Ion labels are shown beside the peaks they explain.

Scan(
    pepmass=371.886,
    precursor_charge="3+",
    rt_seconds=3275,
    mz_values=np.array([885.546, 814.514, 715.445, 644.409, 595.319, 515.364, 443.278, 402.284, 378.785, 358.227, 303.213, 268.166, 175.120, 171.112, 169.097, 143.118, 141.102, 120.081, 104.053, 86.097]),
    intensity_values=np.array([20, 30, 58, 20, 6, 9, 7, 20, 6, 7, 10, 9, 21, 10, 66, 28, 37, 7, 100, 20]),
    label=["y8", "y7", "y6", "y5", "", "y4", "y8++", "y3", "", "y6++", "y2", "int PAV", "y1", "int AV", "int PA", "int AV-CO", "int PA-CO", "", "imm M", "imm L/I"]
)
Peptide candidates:
- MPAVAELVKR (99%)
Elemental formula: C49H88N14O13S | Calculated mass: 1112.6376 Da | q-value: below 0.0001 | Precursor neutral mass: 1112.636 Da | Order not fixed by the main ion series: M1-P2

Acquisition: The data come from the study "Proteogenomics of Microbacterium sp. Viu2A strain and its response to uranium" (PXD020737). The sample material stems from Microbacterium sp. Experimental condition: strain: Viu2A. The protease used was trypsin. Instrument for these spectra: Q Exactive HF.